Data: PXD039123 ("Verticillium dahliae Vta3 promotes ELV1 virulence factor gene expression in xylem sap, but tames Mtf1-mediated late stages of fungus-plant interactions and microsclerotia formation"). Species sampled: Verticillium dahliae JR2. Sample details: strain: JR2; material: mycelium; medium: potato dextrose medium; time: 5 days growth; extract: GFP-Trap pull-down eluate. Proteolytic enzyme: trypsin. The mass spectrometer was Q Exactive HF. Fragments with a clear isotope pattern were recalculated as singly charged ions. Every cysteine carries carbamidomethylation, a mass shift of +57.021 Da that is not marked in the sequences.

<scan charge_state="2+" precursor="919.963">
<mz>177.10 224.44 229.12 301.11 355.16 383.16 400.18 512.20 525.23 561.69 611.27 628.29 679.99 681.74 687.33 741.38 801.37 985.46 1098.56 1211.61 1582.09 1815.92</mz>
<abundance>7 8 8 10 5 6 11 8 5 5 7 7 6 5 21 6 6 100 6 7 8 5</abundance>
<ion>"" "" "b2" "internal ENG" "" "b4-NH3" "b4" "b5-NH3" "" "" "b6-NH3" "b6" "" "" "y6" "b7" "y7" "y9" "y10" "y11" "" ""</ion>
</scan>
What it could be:
- VENGEVIIPSNPENEAK (0.90)
Calculated mass: 1837.9058 Da
Cleavages seen: 7 of 16
Protein: Eukaryotic translation initiation factor 3 subunit K (BJF96_g4982, A0A2J8DLB2)
Residues: 190-206
Taxon: Verticillium dahliae
Neutral mass: 1837.911 Da
Order not shown by the fragments: V1-E2, N3-G4, E5-V6, P9-S10, P12-K17